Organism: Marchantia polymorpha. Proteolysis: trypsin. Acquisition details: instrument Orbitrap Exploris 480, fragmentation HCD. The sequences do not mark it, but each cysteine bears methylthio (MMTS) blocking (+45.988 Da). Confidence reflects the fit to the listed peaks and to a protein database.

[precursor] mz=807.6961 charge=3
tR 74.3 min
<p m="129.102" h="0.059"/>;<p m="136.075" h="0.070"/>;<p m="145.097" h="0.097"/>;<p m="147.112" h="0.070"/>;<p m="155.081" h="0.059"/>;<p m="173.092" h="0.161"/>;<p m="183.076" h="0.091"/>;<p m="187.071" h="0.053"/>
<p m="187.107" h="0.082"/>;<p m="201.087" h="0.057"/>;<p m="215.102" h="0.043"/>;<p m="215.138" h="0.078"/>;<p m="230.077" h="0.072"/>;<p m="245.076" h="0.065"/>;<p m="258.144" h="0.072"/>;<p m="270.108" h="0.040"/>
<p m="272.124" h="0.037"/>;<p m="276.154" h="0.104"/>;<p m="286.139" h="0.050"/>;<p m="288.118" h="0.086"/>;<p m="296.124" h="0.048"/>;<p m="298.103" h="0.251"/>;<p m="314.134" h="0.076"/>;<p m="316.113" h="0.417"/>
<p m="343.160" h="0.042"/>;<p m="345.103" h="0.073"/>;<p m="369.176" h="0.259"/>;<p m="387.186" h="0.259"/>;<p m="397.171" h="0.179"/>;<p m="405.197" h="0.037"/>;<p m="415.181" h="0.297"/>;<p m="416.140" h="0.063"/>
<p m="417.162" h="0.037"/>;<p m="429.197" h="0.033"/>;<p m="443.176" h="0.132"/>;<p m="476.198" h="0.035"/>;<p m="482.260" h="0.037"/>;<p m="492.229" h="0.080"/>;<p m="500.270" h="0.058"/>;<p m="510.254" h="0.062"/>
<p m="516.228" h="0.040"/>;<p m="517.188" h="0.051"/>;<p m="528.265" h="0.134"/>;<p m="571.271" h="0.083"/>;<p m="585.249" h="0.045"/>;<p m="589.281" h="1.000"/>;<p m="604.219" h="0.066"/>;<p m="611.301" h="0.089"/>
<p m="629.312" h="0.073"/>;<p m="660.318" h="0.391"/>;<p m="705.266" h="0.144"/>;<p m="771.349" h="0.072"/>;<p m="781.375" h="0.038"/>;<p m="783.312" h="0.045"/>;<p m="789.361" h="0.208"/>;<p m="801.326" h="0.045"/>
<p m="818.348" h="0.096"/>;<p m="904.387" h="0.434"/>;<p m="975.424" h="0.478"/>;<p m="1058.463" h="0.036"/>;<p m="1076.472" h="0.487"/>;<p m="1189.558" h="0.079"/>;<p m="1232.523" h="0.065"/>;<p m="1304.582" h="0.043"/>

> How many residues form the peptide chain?
23 residues long.

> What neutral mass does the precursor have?
Using (m/z − 1.00728) × 3, the mass is 2420.066 Da.

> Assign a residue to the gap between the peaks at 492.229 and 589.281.
The residue matching the gap of 97.052 is proline (P), residue mass 97.053.

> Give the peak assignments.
[(147.112, "y1"), (276.154, "y2"), (405.197, "y3"), (492.229, "y4"), (589.281, "y5"), (660.318, "y6"), (789.361, "y7"), (904.387, "y8"), (975.424, "y9"), (1076.472, "y10"), (1189.558, "y11"), (1304.582, "y12"), (201.087, "b2"), (316.113, "b3"), (415.181, "b4"), (528.265, "b5"), (629.312, "b6"), (1232.523, "b12"), (129.102, "y1-H2O"), (258.144, "y2-H2O"), (387.186, "y3-H2O"), (571.271, "y5-H2O"), (286.139, "y5-H2O²⁺"), (771.349, "y7-H2O"), (1058.463, "y10-H2O"), (183.076, "b2-H2O"), (298.103, "b3-H2O"), (397.171, "b4-H2O"), (510.254, "b5-H2O"), (611.301, "b6-H2O"), (173.092, "a2"), (288.118, "a3"), (500.270, "a5"), (187.071, "internal-AD"), (187.107, "internal-DV-CO"), (215.102, "internal-DV"), (215.138, "internal-IT"), (230.077, "internal-DN"), (245.076, "internal-DE"), (296.124, "internal-PSE-H2O"), (314.134, "internal-PSE"), (343.160, "internal-NDL"), (345.103, "internal-DND"), (416.140, "internal-ADND"), (417.162, "internal-TADE"), (443.176, "internal-PSEE")]

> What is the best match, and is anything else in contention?
* EADVITSTADNDLTADEAPSEEK | almost certain, 99%

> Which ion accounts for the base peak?
That's y5 at m/z 589.281, in other words the last 5 residues (PSEEK), charge 1+.